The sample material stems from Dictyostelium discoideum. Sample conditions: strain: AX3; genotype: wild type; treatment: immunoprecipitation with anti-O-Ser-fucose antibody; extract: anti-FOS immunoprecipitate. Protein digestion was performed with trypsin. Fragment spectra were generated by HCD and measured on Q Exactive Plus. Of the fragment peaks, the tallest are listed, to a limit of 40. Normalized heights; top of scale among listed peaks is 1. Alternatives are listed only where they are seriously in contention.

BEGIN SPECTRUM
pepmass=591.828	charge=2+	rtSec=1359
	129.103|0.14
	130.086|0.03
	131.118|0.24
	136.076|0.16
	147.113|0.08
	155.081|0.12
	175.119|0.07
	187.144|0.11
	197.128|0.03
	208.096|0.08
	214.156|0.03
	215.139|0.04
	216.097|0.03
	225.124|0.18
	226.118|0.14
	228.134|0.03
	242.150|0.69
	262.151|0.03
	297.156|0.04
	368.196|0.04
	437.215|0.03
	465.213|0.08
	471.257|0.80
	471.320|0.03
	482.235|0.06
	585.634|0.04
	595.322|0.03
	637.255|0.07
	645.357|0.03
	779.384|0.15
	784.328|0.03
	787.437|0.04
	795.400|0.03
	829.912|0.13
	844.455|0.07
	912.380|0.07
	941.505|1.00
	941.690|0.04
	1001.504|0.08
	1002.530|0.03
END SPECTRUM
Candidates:
1. LQPGAAANIAEK (0.90)
Elemental formula: C51H87N15O17; Calculated monoisotopic mass: 1181.6404 Da; Bonds covered: 5 of 11; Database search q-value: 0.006; Precursor neutral mass: 1181.641 Da
Fragment matches: y1-H2O 129.103, y1-NH3 130.086, y1 147.113, internal PG 155.081, a2 214.156, b2-NH3 225.124, internal QP 226.118, internal NI 228.134, b2 242.150, internal PGAA 297.156, internal PGAAA 368.196, y10++ 471.257, internal PGAAAN 482.235, y6 645.357, y8 787.437, y9 844.455, y10 941.505